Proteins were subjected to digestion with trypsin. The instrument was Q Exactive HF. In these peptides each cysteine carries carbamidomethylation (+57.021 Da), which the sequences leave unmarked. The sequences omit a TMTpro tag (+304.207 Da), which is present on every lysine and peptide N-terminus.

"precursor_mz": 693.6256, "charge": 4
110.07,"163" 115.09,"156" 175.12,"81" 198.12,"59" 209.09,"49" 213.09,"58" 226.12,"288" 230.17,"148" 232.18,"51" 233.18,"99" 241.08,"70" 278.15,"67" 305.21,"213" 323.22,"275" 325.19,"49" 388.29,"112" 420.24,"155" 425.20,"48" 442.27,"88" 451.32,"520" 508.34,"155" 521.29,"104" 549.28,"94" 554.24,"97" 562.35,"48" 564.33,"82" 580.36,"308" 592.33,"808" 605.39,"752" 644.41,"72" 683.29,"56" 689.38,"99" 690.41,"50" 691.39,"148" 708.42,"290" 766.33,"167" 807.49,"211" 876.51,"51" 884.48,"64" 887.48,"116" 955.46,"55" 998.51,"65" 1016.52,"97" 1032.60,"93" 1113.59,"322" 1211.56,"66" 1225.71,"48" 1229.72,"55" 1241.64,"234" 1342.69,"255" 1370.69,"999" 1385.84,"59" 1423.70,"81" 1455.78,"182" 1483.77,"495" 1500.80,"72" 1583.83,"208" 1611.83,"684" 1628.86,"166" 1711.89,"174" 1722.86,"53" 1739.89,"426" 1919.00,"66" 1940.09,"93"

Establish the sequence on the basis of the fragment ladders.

The precursor at m/z 693.6256, charge 4+, has a neutral mass of 2770.473 Da.

Start at 19.018 (water plus a proton) and follow the y series from the C-terminus:
y1 451.32: +432.30 = K(+304.21)
y2 580.36: +129.04 = E
y3 708.42: +128.06 = Q
y4 807.49: +99.07 = V
y6 1032.60: +225.11 = a gap that could be P + Q
Mass difference, last y ion to MH+: 1738.88 = residues left unassigned

The b-ion series, read from the N-terminus, with a start of 1.007 (one proton):
b1 420.24: +419.23 = D with the terminal +304.21
b2 549.28: +129.04 = E
b ion 1113.59: +564.31 = residues left unassigned
b ion 1241.64: +128.05 = Q
b ion 1370.69: +129.05 = E
b ion 1483.77: +113.08 = L/I
b ion 1611.83: +128.06 = Q
b ion 1739.89: +128.06 = Q

Reading, N- to C-terminus: DE(564.31 Da)QELQQ(225.11 Da)VQEK (unresolved stretches are given as masses). Read L as L or I.

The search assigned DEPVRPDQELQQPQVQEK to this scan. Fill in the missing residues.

- PVRPD: calculated 564.302, observed 564.31
- PQ: calculated 225.111, observed 225.11
Total: 2770.475 Da calculated, 2770.473 Da from the precursor.

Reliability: 0.99
Fragment matches:
- 198.12: int(QP-CO)
- 213.09: int(PD)
- 226.12: int(QP)
- 305.21: cleaved tag
- 325.19: int(PQV)
- 420.24: b1
- 451.32: y1
- 521.29: a2
- 549.28: b2
- 562.35: y2-H2O
- 580.36: y2
- 690.41: y3-H2O
- 691.39: y3-NH3
- 708.42: y3
- 807.49: y4
- 884.48: b5-NH3
- 1032.60: y6
- 1113.59: b7
- 1241.64: b8
- 1342.69: a9
- 1370.69: b9
- 1455.78: a10
- 1483.77: b10
- 1583.83: a11
- 1611.83: b11
- 1711.89: a12
- 1722.86: b12-NH3
- 1739.89: b12